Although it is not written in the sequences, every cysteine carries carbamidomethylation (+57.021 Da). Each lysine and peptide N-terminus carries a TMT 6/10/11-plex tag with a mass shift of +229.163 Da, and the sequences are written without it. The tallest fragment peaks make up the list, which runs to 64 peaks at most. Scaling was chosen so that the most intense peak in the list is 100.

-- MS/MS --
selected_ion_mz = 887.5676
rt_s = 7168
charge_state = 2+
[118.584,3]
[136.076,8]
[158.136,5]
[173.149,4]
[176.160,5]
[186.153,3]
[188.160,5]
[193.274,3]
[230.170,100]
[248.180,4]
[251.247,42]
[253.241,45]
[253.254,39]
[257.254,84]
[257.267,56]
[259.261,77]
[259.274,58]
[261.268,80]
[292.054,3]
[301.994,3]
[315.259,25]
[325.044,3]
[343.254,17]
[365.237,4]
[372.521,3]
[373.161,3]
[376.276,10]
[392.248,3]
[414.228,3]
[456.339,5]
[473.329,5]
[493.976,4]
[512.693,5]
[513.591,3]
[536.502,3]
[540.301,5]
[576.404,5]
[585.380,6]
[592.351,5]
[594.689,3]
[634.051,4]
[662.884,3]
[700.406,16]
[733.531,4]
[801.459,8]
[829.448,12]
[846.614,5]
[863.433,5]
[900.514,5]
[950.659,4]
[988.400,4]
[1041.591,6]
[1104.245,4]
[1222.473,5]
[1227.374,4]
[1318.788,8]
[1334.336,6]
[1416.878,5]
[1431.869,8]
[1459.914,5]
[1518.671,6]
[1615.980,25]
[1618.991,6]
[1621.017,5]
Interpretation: ILEDEVLKK
Conf.: 90%
Modified residues: only the fixed ones; Precursor error: -0.8 ppm; Cleavages seen: 8 of 8; Order not fixed by the main ion series: none
Peaks accounted for: 230.170: whole tag, 315.259: a1, 343.254: b1, 700.406: b4, 829.448: b5, 376.276: y1, 1431.869: y8, 1318.788: y7, 801.459: a5, 1041.591: b7, 585.380: b3, 456.339: b2, 846.614: y3, 733.531: y2

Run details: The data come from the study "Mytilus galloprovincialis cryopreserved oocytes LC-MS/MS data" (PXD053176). The analysed material came from Mytilus galloprovincialis. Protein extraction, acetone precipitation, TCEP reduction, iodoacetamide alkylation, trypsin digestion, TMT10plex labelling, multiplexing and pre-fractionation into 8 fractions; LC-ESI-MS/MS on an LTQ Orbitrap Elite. The sample: material: oocytes; multiplexed conditions: seawater control, DMSO 1.5 M, ethylene glycol 1.5 M, each cryoprotectant with flash freezing or monitored slow freezing; fraction: 5. Proteins were proteolysed with trypsin. These spectra were measured on LTQ Orbitrap Elite.